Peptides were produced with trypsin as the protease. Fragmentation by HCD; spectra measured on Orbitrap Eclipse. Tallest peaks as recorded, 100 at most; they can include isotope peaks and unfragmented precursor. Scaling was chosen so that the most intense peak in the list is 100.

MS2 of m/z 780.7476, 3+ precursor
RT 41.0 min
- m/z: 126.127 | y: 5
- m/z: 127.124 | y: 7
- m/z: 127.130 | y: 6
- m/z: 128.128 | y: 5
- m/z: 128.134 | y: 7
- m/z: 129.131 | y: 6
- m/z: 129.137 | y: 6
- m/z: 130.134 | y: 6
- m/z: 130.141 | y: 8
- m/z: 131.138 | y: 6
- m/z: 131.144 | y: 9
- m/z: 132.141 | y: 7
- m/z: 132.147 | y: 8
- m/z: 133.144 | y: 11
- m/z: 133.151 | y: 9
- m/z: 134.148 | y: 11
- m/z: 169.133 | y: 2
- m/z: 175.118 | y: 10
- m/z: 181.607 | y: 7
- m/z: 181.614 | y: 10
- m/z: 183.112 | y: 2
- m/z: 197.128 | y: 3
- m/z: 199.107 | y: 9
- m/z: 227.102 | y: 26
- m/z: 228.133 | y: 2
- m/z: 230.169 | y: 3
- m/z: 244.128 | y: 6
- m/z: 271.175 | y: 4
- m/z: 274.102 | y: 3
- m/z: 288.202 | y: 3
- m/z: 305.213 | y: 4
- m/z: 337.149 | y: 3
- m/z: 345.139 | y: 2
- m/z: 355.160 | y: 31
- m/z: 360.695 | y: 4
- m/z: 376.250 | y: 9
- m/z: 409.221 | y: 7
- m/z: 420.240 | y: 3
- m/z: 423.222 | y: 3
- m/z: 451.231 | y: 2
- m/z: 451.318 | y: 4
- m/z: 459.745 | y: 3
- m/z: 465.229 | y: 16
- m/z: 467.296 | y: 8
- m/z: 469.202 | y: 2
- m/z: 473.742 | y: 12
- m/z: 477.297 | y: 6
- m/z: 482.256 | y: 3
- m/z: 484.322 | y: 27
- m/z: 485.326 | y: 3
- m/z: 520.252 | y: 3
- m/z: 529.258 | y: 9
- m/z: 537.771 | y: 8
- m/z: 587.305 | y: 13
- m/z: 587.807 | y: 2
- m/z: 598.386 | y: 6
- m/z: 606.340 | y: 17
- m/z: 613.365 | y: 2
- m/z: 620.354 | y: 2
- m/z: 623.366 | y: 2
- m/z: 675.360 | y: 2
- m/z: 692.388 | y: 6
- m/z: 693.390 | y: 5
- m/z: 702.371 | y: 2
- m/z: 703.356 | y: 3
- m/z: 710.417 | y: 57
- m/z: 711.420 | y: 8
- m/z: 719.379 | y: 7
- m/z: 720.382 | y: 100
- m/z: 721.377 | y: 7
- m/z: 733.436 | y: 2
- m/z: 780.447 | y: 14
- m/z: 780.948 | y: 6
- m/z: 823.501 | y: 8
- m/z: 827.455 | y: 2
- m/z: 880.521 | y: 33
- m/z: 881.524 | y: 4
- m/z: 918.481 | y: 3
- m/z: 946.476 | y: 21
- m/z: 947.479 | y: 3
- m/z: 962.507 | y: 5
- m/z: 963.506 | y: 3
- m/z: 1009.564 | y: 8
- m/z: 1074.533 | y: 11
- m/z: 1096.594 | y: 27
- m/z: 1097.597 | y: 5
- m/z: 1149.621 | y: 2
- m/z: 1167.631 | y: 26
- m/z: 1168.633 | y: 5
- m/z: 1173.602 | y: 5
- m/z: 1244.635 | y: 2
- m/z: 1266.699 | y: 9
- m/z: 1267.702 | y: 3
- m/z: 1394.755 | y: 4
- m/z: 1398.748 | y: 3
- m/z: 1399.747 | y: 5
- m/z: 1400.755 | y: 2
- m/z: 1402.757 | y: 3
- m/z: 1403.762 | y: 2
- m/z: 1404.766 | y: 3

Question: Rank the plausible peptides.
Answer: {"(+304.21)-ATENPEQVASEGLPEPVLR": 0.99}

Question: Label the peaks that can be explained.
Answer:
126.127	tag reporter
127.124	tag reporter
127.130	tag reporter
128.128	tag reporter
128.134	tag reporter
129.131	tag reporter
129.137	tag reporter
130.134	tag reporter
130.141	tag reporter
131.138	tag reporter
131.144	tag reporter
132.141	tag reporter
132.147	tag reporter
133.144	tag reporter
133.151	tag reporter
134.148	tag reporter
169.133	int. PV-CO
175.118	y1
197.128	int. PV
199.107	int. PE-CO
227.102	int. PE
228.133	int. QV
271.175	y2-NH3
274.102	int. SEG
288.202	y2
305.213	tag ion
337.149	int. PEQ-H2O
345.139	int. TEN
355.160	int. PEQ
376.250	b1
423.222	int. PEPV
467.296	y4-NH3
469.202	int. NPEQ
477.297	b2
484.322	y4
485.326	y4 M+1
606.340	b3
613.365	y5
692.388	a4
693.390	a4 M+1
702.371	b4-H2O
703.356	b4-NH3
710.417	y6
711.420	y6 M+1
720.382	b4
823.501	y7
880.521	y8
881.524	y8 M+1
918.481	a6
946.476	b6
947.479	b6 M+1
1009.564	y9
1074.533	b7
1096.594	y10
1097.597	y10 M+1
1149.621	y11-H2O
1167.631	y11
1168.633	y11 M+1
1173.602	b8
1244.635	b9
1266.699	y12
1267.702	y12 M+1
1394.755	y13

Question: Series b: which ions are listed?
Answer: b1, b2, b3, b4, b6, b7, b8 and b9.